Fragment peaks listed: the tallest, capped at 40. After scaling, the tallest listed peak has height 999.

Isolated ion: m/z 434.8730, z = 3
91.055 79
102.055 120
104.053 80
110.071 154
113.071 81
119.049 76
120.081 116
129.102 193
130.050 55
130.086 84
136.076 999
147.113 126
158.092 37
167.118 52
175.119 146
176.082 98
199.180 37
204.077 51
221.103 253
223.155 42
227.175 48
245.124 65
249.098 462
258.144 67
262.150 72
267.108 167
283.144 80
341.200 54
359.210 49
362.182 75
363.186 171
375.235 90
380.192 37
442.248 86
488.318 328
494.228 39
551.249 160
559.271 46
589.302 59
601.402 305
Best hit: KMVTEYGMSEK
How sure: 0.99
Close rivals: none found
Modifications: none | Chemical formula: C55H91N13O19S2 | Theoretical neutral mass: 1301.5996 Da | Precursor mass error: -1.8 ppm | Share of listed intensity explained: 43% | Source protein: ATP-dependent zinc metalloprotease FtsH (ftsH, A0A0B6AK30) | Protein's organism: Priestia megaterium | Neutral mass: 1301.597 Da | Residues whose order the peaks leave open: K1-V3, T4-E5, S9-E10
Peak annotations: 102.055 E immonium, 104.053 M immonium, 129.102 y1-H2O, 130.086 y1-NH3, 136.076 Y immonium, 147.113 y1, 258.144 y2-H2O, 341.200 b3-H2O, 359.210 b3, 363.186 y3, 442.248 b4-H2O, 494.228 y4, 551.249 y5, 589.302 b5

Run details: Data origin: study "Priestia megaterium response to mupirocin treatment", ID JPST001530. The sample analysed here came from Priestia megaterium NBRC 15308 = ATCC 14581. Recorded for this sample: strain: NBRC 15308 (ATCC 14581). Proteins were cut into peptides with trypsin. Instrument | Q Exactive.